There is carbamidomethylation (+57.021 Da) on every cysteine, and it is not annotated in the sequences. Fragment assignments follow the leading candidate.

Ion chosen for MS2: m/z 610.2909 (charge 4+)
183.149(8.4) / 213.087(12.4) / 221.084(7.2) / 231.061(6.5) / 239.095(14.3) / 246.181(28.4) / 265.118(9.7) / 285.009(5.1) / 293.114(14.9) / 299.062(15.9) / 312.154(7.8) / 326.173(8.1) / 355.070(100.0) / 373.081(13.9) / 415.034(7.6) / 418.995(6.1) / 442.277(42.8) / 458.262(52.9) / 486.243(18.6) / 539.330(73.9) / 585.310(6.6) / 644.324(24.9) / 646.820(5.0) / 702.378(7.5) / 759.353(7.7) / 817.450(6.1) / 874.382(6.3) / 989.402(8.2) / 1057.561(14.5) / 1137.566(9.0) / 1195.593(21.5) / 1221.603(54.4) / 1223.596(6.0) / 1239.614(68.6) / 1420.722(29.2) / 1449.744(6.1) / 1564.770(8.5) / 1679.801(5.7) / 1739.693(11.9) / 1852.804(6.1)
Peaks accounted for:
246.181  y2
265.118  a2
293.114  b2
312.154  int PDV
326.173  int PID
458.262  y4
644.324  y6
759.353  y7
874.382  y8
989.402  y9
1221.603  b10-H2O
1239.614  b10
1449.744  b12
1564.770  b13
1679.801  b14
Candidates:
1. YEVQHDRPLTPIDDDGEPDVK (90%)
Mods: none
Elemental formula: C105H160N28O39
Theoretical neutral mass: 2437.1397 Da
Share of listed intensity explained: 41%
Bond coverage: 8 of 20
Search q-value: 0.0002
Observed mass: 2437.134 Da

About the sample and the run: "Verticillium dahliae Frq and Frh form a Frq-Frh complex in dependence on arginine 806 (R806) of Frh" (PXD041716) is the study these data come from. Sample: Verticillium dahliae JR2. Conditions of this sample: strain: JR2; material: mycelium; medium: simulated xylem medium; time: 2 days; extract: GFP pull-down eluate. Peptides were produced with trypsin as the protease. Analysis was carried out on Q Exactive HF. Where isotope peaks gave a fragment's charge, it was converted to its singly charged m/z.